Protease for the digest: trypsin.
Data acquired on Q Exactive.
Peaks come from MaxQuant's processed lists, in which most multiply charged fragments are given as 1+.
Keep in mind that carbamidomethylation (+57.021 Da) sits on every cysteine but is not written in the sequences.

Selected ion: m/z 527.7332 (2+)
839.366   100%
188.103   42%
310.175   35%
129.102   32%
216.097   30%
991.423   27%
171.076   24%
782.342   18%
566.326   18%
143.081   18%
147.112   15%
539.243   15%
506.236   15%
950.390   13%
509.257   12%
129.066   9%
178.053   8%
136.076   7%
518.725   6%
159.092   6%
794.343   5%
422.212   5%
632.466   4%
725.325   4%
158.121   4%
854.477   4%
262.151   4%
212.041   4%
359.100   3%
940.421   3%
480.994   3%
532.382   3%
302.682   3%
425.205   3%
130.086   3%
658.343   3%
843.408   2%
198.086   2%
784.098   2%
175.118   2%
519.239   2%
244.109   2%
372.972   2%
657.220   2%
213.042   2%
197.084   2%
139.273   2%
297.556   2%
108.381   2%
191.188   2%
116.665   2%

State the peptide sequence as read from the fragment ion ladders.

The precursor appears at m/z 527.7332 with charge 2+; its neutral mass is 1053.452 Da.

Reading the y ions from the C-terminus, with water plus a proton (19.018) as the start:
y1 147.112: +128.094 = K
y2 310.175: +163.063 = Y
y3 425.205: +115.030 = D
y4 539.243: +114.038 = N
y5 725.325: +186.082 = W
y6 782.342: +57.017 = G
y7 839.366: +57.024 = G
y8 940.421: +101.055 = T
From the final y ion to the whole peptide (MH+): 114.04 = N

Match = NTGGWNDYK, mass (calc.) = 1053.452 Da.

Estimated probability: 99%
Annotated peaks:
839.366  y7
188.103  a2
310.175  y2
129.102  y1-H2O
216.097  b2
782.342  y6
147.112  y1
539.243  y4
136.076  imm Y
518.725  precursor-H2O²⁺
159.092  imm W
725.325  y5
940.421  y8
425.205  y3
130.086  y1-NH3
198.086  b2-H2O
244.109  internal-GW